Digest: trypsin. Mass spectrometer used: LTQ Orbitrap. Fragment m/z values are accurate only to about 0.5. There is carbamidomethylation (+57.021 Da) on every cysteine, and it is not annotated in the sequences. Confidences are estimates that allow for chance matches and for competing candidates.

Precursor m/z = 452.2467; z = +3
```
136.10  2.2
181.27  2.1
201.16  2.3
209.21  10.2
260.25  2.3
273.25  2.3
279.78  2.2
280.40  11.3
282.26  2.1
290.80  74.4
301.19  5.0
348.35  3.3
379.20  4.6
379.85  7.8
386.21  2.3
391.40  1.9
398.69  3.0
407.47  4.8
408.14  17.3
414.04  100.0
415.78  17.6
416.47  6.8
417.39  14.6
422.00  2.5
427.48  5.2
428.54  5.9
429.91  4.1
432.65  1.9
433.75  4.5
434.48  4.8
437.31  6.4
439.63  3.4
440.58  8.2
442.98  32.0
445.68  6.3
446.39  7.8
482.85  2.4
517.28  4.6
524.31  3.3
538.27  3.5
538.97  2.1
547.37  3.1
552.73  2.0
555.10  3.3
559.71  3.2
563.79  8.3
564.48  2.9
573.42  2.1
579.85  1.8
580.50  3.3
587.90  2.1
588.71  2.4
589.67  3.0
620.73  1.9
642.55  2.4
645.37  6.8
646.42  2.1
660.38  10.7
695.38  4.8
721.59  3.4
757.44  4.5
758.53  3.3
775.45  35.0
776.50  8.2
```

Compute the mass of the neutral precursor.
1353.718 Da, i.e. (m/z − 1.00728) × 3.

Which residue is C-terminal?
R = arginine.

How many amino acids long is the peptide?
Length: 11 residues.

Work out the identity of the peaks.
181.27,y1 +R(+6)
417.39,y3 +HV
209.21,y3^2
290.80,y4^2 +Y
695.38,y5 +D
348.35,y5^2
482.85,y8^2 +PAT
563.79,y9^2 +R(+6)
414.04,y10^3 +L
280.40,b5^2
660.38,b6 +T
775.45,b7 +D
538.27,b9^2 +YH
587.90,b10^2 +V
408.14,y10-H2O^3
757.44,b7-H2O
201.16,a2
136.10,Y immonium
776.50,b7 isotope

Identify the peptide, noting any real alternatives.
* DLR(+6)PATDYHVR(+6), probability 0.99

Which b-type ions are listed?
b5, b6, b7, b9 and b10.

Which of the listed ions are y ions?
y1, y3, y4, y5, y8, y9 and y10.

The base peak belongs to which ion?
The peak at m/z 414.04 is y10^3: the last 10 residues (LRPATDYHVR), charge 3+.